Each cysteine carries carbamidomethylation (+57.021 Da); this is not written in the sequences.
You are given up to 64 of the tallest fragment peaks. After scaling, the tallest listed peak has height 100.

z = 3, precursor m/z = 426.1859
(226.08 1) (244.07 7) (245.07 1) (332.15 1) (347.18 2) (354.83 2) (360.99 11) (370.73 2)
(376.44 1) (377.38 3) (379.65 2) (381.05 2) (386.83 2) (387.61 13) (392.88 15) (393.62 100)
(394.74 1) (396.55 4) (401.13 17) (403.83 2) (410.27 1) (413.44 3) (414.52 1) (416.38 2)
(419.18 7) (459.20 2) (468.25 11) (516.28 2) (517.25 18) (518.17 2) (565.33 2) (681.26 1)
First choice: RGS(+79.97)RSS(+79.97)IEPK, 45%; else RGS(+79.97)RS(+79.97)SIEPK, 35%; else RGSRS(+79.97)S(+79.97)IEPK, 20%
Protein match: Serine/arginine repetitive matrix protein 2 (Srrm2, Q8BTI8); Position in protein: 1626-1635; Taxon: Mus musculus; Observed mass: 1275.536 Da
Peak labels (top candidate): 244.07 = y2 +PK | 517.25 = b8²⁺ | 403.83 = b7-H3PO4²⁺ | 387.61 = b6-NH3²⁺ or b6-H2O²⁺ | 468.25 = b8-H3PO4²⁺ or y4-H2O | 393.62 = parent-H3PO4³⁺

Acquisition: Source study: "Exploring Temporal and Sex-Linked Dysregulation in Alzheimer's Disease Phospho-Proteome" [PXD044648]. The sample analysed here came from Mus musculus. Sample conditions: material: hippocampus; time: 9 months of age; extract: TiO2-enriched phosphopeptides. Digestion was done with trypsin. Setup: LTQ Orbitrap Elite, CID. Fragment masses are of low resolution, good to about 0.5 m/z.